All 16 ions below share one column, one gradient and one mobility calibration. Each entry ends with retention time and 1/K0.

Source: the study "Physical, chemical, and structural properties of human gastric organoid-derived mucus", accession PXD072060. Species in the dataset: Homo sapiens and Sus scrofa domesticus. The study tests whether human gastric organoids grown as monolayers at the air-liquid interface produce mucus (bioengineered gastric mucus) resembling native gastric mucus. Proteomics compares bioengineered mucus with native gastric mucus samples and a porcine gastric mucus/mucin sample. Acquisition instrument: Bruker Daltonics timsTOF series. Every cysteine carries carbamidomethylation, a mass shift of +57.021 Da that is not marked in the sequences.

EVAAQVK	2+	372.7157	3.9	0.727
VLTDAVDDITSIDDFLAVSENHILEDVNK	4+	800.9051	83.0	0.943
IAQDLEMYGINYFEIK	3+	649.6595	58.0	0.857
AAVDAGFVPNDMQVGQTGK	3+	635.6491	36.1	0.856
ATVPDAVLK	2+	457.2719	22.6	0.774
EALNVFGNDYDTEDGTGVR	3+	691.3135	38.9	0.873
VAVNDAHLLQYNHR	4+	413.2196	26.2	0.711
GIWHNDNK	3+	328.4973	7.7	0.663
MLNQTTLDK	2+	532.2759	16.7	0.837
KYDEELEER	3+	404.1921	12.8	0.718
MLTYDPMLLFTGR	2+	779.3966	63.0	1.001
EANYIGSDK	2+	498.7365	8.4	0.804
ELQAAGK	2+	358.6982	2.4	0.708
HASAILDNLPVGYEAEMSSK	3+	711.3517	44.8	0.829
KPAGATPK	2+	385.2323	1.7	0.741
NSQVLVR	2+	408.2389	9.1	0.732